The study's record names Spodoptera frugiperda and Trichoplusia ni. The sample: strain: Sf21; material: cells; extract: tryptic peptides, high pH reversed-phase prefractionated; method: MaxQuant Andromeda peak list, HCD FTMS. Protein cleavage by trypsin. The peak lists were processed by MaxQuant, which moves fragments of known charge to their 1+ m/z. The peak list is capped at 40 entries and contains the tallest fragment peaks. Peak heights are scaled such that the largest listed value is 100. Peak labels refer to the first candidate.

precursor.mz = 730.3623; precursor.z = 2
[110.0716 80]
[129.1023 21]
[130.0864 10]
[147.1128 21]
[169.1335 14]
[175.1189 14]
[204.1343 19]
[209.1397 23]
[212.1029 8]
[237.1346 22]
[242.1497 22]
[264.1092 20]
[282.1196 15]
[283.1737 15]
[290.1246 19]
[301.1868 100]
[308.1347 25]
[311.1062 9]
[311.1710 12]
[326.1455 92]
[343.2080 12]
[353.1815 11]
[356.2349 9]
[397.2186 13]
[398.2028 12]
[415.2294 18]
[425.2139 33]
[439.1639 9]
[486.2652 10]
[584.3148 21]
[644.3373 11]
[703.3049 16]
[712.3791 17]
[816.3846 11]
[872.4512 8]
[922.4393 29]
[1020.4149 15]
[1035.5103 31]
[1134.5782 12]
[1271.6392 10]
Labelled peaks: 147.11 -> y1+ +K, 204.13 -> y2+ +G, 301.19 -> y3+ +P, 415.23 -> y4+ +N, 486.27 -> y5+ +A, 644.34 -> y7+ +SA, 872.45 -> y9+ +DI, 1035.51 -> y10+ +Y, 1134.58 -> y11+ +V, 1271.64 -> y12+ +H, 326.15 -> b3+ +STH, 425.21 -> b4+ +V, 703.30 -> b6+ +YD, 816.38 -> b7+ +I, 129.10 -> y1-H2O+, 130.09 -> y1-NH3+, 283.17 -> y3-H2O+, 397.22 -> y4-H2O+, 398.20 -> y4-NH3+, 308.13 -> b3-H2O+, 209.14 -> internal-HV-CO, 212.10 -> internal-NP, 237.13 -> internal-HV, 110.07 -> immonium H
Match: STHVYDISAANPGK - 0.99
Modified residues: none
Precursor mass error: -0.2 ppm
Explained intensity: 71%
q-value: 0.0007
Neutral mass: 1458.710 Da
Peptide ends: one end was not made by the enzyme
Stretches of unproven order: S1-T2, S8-A9